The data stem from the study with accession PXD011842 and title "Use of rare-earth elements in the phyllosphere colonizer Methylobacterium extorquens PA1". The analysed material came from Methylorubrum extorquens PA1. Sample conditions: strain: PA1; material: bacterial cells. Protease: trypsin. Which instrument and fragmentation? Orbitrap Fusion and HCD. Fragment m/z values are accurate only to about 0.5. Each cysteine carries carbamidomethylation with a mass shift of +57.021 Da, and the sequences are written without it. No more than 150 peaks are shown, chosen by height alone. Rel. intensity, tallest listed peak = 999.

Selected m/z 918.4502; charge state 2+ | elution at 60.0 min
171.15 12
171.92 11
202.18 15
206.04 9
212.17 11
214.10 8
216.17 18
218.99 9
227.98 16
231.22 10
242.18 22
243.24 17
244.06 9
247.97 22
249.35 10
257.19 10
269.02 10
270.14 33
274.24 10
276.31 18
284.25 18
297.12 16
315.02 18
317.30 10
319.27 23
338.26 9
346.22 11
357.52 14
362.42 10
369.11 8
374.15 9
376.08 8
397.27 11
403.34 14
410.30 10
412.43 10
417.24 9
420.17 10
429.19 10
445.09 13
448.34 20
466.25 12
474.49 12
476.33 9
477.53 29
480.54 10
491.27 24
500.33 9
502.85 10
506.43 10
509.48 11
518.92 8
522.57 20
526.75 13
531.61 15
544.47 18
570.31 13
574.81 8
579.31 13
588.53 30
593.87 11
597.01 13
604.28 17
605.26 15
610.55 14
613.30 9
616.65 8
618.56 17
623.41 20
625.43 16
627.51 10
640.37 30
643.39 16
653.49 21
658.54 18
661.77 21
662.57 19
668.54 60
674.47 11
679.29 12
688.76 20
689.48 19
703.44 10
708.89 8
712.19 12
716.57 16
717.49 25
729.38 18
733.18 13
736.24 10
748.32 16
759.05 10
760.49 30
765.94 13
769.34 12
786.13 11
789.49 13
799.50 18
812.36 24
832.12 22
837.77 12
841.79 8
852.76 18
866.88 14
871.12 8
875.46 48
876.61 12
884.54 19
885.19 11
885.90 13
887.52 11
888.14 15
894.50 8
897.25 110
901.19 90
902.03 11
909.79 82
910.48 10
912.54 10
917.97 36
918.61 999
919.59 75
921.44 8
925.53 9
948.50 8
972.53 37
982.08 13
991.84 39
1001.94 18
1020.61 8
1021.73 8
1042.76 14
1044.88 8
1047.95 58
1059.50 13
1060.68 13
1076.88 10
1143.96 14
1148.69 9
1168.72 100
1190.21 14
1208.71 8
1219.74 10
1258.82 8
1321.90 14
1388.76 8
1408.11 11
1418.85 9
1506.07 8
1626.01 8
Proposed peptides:
#1 (carb)-MVEAGHPVPDAAGIEATK, 75%
Precursor neutral mass: 1834.886 Da
Fragment ions: 231.22: y2-NH3+, 274.24: b2+, 319.27: y3+, 403.34: b3+, 448.34: y4+, 640.37: a6+, 653.49: y13++, 689.48: y7+, 717.49: y15++, 760.49: y8+, 875.46: y9+, 876.61: y9+ 13C, 909.79: precursor-H2O++, 972.53: y10+, 1168.72: y12+, 1388.76: b14+